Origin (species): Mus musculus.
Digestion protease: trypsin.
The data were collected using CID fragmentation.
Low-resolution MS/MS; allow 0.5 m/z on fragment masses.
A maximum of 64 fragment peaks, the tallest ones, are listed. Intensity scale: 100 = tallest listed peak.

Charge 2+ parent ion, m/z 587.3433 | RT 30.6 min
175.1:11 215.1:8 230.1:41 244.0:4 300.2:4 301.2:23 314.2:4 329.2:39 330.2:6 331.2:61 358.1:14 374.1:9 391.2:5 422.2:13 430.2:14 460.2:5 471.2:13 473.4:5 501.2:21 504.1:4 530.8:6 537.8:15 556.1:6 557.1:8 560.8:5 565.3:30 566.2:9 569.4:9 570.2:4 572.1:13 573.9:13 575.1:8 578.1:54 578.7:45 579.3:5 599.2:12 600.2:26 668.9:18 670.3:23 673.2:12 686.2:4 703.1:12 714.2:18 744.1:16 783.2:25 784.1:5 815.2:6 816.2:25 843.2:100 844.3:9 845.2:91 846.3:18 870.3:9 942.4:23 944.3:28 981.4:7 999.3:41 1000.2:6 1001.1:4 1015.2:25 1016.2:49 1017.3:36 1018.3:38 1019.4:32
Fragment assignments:
ion	m/z
y1 +R	175.1
y3 +VG	331.2
y4 +E	460.2
y5 +N	573.9
y6 +V	673.2
y7 +A	744.1
y8 +T	845.2
b1 +[TMT6plex]-V	329.2
b2 +T	430.2
b3 +A	501.2
b4 +V	600.2
b5 +N	714.2
b6 +E	843.2
b7 +V	942.4
b8 +G	999.3
y3-NH3	314.2
y5-H2O	556.1
y5-NH3	557.1
b8-H2O	981.4
a1	301.2
a5	686.2
a6	815.2
p-H2O(2+)	578.1
b6 iso1	844.3
y8 iso1	846.3
b8 iso1	1000.2
Top hit: [TMT6plex]-VTAVNEVGR
Confidence: secure
Theoretical neutral mass: 1172.6716 Da | Share of listed intensity explained: 51% | Bond coverage: 8 of 8 | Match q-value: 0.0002